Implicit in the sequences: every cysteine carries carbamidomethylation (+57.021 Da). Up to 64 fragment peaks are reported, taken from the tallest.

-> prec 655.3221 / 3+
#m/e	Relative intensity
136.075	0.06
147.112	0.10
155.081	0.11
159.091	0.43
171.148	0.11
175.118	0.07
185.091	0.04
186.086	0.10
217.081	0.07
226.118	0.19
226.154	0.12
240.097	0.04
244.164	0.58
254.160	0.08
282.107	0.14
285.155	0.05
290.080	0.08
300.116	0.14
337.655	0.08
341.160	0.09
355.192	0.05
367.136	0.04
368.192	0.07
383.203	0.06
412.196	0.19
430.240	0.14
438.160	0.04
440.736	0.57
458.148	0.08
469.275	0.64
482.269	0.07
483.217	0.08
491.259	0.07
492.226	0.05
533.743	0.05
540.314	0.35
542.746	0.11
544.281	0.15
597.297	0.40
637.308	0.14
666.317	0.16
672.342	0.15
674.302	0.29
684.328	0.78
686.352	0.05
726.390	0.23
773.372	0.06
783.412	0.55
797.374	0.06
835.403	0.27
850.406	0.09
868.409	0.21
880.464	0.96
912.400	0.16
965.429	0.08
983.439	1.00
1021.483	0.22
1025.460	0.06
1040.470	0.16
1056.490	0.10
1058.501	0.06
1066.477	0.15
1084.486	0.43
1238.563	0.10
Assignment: RPEVDSPSDTPGWAPQPK
P(correct): 99%
Modified residues: none
Chemical formula: C86H130N24O29
Monoisotopic mass: 1962.9436 Da
Precursor mass error: +0.5 ppm
Explained intensity: 78%
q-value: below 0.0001
Protein's organism: Canis lupus
Neutral mass: 1962.944 Da
Annotation: {"983.439": "b(9)", "880.464": "y(8)", "684.328": "b(6)", "469.275": "y(4)", "244.164": "y(2)", "440.736": "y(8)^2", "783.412": "y(7)", "159.091": "immonium W", "1084.486": "b(10)", "597.297": "b(5)", "540.314": "y(5)", "726.390": "y(6)", "868.409": "b(8)", "412.196": "int(PGWA)", "226.118": "int(PQ)", "666.317": "b(6)-H2O", "1066.477": "b(10)-H2O", "637.308": "int(PGWAPQ)", "282.107": "int(DSP-H2O)", "300.116": "int(DSP)", "226.154": "y(2)-H2O", "542.746": "b(10)^2", "155.081": "int(PG)", "1238.563": "b(12)", "1056.490": "a(10)", "147.112": "y(1)", "341.160": "int(PGW)", "850.406": "b(8)-H2O", "483.217": "b(9)-H2O^2", "254.160": "b(2)", "965.429": "b(9)-H2O", "482.269": "b(4)", "491.259": "y(9)^2", "217.081": "int(DT)", "383.203": "b(3)", "492.226": "b(9)^2", "533.743": "b(10)-H2O^2", "185.091": "int(SP)"}

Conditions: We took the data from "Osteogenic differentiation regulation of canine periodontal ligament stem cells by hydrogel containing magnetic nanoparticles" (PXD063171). Sample: Canis lupus lupus. The sample: material: periodontal ligament stem cells. Digestion protease: trypsin. Note that the instrument was Q Exactive.